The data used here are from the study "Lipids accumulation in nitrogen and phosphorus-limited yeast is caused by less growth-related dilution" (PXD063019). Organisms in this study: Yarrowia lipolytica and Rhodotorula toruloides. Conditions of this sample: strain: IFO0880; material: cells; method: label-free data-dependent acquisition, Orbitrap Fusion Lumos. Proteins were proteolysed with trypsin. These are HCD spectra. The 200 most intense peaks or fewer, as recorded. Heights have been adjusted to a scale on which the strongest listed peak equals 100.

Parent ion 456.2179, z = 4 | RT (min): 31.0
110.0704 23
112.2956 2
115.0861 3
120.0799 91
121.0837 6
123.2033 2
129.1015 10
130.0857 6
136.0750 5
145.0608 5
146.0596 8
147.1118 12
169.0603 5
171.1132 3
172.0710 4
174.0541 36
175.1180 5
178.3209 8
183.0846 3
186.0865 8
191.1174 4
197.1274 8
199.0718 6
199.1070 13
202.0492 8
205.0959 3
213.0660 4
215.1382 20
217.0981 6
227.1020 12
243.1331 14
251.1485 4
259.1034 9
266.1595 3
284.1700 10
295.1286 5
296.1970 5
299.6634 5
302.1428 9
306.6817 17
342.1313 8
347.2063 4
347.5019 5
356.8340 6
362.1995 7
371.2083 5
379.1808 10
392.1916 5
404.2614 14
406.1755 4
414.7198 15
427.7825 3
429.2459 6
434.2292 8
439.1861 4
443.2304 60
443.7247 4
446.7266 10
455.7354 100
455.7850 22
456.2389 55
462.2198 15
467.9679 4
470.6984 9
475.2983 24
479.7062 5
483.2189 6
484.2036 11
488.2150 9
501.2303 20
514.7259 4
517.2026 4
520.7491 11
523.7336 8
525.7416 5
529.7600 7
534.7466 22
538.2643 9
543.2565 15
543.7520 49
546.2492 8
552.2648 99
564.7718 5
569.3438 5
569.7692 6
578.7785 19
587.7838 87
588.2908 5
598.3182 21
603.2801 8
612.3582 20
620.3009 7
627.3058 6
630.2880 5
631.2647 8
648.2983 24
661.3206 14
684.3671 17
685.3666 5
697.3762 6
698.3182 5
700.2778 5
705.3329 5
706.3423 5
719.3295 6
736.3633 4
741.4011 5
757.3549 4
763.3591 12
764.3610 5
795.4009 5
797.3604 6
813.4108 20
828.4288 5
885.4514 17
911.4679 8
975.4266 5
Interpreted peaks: {"110.0704": "imm. H", "120.0799": "imm. F", "121.0837": "imm. F isotope", "129.1015": "y1-H2O", "130.0857": "y1-NH3", "145.0608": "internal SG", "147.1118": "y1", "172.0710": "internal GN", "215.1382": "a2", "243.1331": "b2", "259.1034": "internal SGN", "306.6817": "y5(2+)", "362.1995": "y6-H2O(2+)", "392.1916": "y10(3+)", "404.2614": "y3", "414.7198": "y7(2+)", "434.2292": "y8-H2O(2+)", "443.2304": "y8(2+)", "475.2983": "y4", "483.2189": "b5-H2O", "484.2036": "b5-NH3", "501.2303": "b5", "543.2565": "y9-H2O(2+)", "543.7520": "y9-NH3(2+)", "552.2648": "y9(2+)", "578.7785": "y10-H2O(2+)", "587.7838": "y10(2+)", "588.2908": "y10(2+) isotope", "612.3582": "y5", "620.3009": "a6", "630.2880": "b6-H2O", "648.2983": "b6", "661.3206": "y11(2+)", "719.3295": "b7", "741.4011": "y6", "828.4288": "y7", "885.4514": "y8"}
Peptide candidates:
1. LESGNFAW(+31.99)GSEHATRK	fairly high
Formula: C78H116N24O27 | Calculated monoisotopic mass: 1820.8442 Da | Precursor mass error: -0.9 ppm | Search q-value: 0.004 | Neutral mass: 1820.842 Da | Residues whose order the peaks leave open: L1-E2, S3-N5, T14-R15